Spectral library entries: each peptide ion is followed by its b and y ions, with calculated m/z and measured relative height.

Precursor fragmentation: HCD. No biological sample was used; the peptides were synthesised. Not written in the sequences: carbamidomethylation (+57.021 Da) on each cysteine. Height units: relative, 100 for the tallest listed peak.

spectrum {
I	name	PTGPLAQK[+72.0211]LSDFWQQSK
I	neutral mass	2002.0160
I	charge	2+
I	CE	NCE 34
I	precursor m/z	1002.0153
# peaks
147.113;100 "y1+"
199.108;18 "b2+"
234.145;31 "y2+"
256.129;18 "b3+"
362.203;25 "y3+"
490.262;58 "y4+"
537.303;21 "b6+"
665.362;19 "b7+"
676.341;31 "y5+"
823.410;30 "y6+"
938.437;20 "y7+"
1025.469;48 "y8+"
1138.553;40 "y9+"
1537.765;28 "y12+"
}

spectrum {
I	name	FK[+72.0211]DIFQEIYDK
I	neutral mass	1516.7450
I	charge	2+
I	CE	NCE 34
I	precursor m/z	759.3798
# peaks
147.113;33 "y1+"
262.140;38 "y2+"
348.192;55 "b2+"
425.203;61 "y3+"
463.219;100 "b3+"
538.287;35 "y4+"
576.303;10 "b4+"
667.330;24 "y5+"
795.388;17 "y6+"
942.457;59 "y7+"
1055.541;22 "y8+"
1170.568;78 "y9+"
1370.684;8 "y10+"
1371.647;7 "b10+"
}

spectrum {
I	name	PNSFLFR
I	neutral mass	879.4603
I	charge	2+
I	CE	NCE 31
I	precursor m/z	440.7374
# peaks
175.119;31 "y1+"
212.103;28 "b2+"
299.135;8 "b3+"
322.187;17 "y2+"
335.190;1 "y5++"
435.271;31 "y3+"
446.203;3 "b4+"
582.340;18 "y4+"
669.372;54 "y5+"
706.356;1 "b6+"
783.415;100 "y6+"
}

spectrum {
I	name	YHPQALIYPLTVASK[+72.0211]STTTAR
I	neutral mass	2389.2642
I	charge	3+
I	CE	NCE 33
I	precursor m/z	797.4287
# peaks
175.119;57 "y1+"
301.130;28 "b2+"
448.251;17 "y4+"
542.285;18 "b9++"
636.331;61 "y6+"
710.362;33 "b6+"
823.446;49 "b7+"
836.447;26 "y7+"
923.479;80 "y8+"
986.509;100 "b8+"
994.516;75 "y9+"
1093.585;37 "y10+"
1194.632;33 "y11+"
1196.646;20 "b10+"
1404.769;14 "y13+"
}

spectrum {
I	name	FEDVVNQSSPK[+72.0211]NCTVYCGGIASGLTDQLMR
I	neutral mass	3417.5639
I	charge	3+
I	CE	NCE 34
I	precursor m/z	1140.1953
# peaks
175.119;94 "y1+"
277.118;31 "b2+"
392.145;53 "b3+"
491.214;46 "b4+"
547.302;68 "y4+"
1020.514;58 "y9+"
1091.551;100 "y10+"
1318.678;33 "y13+"
}

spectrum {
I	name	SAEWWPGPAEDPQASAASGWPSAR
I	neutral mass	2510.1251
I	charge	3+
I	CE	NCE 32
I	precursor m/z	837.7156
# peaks
159.076;25 "b2+"
175.119;72 "y1+"
246.156;5 "y2+"
288.119;52 "b3+"
333.188;5 "y3+"
380.690;4 "y7++"
430.241;85 "y4+"
474.198;43 "b4+"
495.244;2 "y10++"
616.320;16 "y5+"
660.278;32 "b5+"
673.342;42 "y6+"
760.374;43 "y7+"
831.411;70 "y8+"
849.398;2 "y17++"
877.908;2 "y18++"
902.448;100 "y9+"
926.435;46 "y19++"
989.480;49 "y10+"
1019.474;3 "y20++"
1060.517;15 "y11+"
1111.484;5 "b10+"
1285.628;57 "y13+"
1400.655;8 "y14+"
1522.660;2 "b14+"
1529.698;9 "y15+"
}

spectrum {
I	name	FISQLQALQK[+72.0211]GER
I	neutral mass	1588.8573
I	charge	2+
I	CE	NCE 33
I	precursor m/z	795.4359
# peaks
175.119;49 "y1+"
261.160;46 "b2+"
348.192;6 "b3+"
361.183;23 "y3+"
476.250;9 "b4+"
561.299;20 "y4+"
589.334;10 "b5+"
689.358;31 "y5+"
802.442;42 "y6+"
873.479;69 "y7+"
1001.537;100 "y8+"
1114.621;58 "y9+"
1242.680;11 "y10+"
1329.712;62 "y11+"
}

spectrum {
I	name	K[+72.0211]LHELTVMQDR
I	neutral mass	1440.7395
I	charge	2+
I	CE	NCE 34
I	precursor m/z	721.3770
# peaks
175.119;77 "y1+"
290.146;6 "y2+"
314.207;9 "b2+"
375.184;9 "y6++"
451.266;33 "b3+"
549.245;14 "y4+"
564.777;90 "y9++"
580.309;26 "b4+"
621.319;15 "y10++"
648.313;15 "y5+"
693.393;11 "b5+"
749.361;43 "y6+"
794.441;5 "b6+"
862.445;78 "y7+"
991.488;100 "y8+"
1128.547;59 "y9+"
1241.631;9 "y10+"
}

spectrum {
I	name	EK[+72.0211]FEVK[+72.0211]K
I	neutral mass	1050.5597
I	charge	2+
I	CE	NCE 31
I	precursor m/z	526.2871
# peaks
147.113;35 "y1+"
330.166;22 "b2+"
347.229;70 "y2+"
361.708;4 "y5++"
446.297;43 "y3+"
461.766;8 "y6++"
477.234;6 "b3+"
575.340;38 "y4+"
606.277;3 "b4+"
705.345;1 "b5+"
722.408;100 "y5+"
922.524;4 "y6+"
}

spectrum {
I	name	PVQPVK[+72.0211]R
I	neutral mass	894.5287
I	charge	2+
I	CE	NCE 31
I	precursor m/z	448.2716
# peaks
175.119;13 "y1+"
197.128;44 "b2+"
286.182;5 "y4++"
325.187;29 "b3+"
350.211;1 "y5++"
375.235;7 "y2+"
399.745;1 "y6++"
422.240;1 "b4+"
474.303;4 "y3+"
521.308;1 "b5+"
571.356;100 "y4+"
699.415;60 "y5+"
721.424;1 "b6+"
798.483;17 "y6+"
}

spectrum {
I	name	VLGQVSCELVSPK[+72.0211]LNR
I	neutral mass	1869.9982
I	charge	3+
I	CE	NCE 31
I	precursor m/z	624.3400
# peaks
175.119;49 "y1+"
213.160;26 "b2+"
270.181;1 "b3+"
289.162;8 "y2+"
350.211;69 "y5++"
393.727;22 "y6++"
398.240;16 "b4+"
402.246;14 "y3+"
443.261;4 "y7++"
497.308;11 "b5+"
564.325;3 "y9++"
584.340;3 "b6+"
602.362;6 "y4+"
644.340;1 "y10++"
699.415;87 "y5+"
786.447;100 "y6+"
848.951;1 "b15++"
873.413;2 "b8+"
885.515;32 "y7+"
998.599;7 "y8+"
1127.642;1 "y9+"
1172.598;1 "b11+"
}

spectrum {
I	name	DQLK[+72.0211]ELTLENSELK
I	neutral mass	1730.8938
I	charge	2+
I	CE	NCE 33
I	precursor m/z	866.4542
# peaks
147.113;19 "y1+"
244.093;100 "b2+"
260.197;18 "y2+"
357.177;31 "b3+"
389.239;5 "y3+"
476.271;5 "y4+"
557.293;6 "b4+"
590.314;16 "y5+"
686.336;10 "b5+"
719.357;26 "y6+"
832.441;23 "y7+"
933.489;45 "y8+"
1046.573;43 "y9+"
1175.615;67 "y10+"
1375.731;32 "y11+"
1488.816;12 "y12+"
}

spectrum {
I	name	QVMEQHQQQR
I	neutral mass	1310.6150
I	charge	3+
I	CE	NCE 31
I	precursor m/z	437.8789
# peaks
175.119;33 "y1+"
228.134;8 "b2+"
280.151;2 "y4++"
303.178;20 "y2+"
348.680;56 "y5++"
412.710;23 "y6++"
431.236;53 "y3+"
477.231;45 "y7++"
542.751;100 "y8++"
559.295;82 "y4+"
592.285;7 "y9++"
616.276;1 "b5+"
696.354;43 "y5+"
753.335;1 "b6+"
824.412;11 "y6+"
881.393;1 "b7+"
953.455;8 "y7+"
1009.452;1 "b8+"
1084.495;1 "y8+"
}

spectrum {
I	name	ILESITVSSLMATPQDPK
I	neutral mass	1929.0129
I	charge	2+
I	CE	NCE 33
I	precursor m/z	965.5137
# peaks
147.113;21 "y1+"
227.175;46 "b2+"
244.166;45 "y2+"
356.218;19 "b3+"
359.193;15 "y3+"
443.250;10 "b4+"
584.304;100 "y5+"
685.352;20 "y6+"
756.389;16 "y7+"
887.429;21 "y8+"
1087.545;13 "y10+"
1174.577;33 "y11+"
1374.693;25 "y13+"
}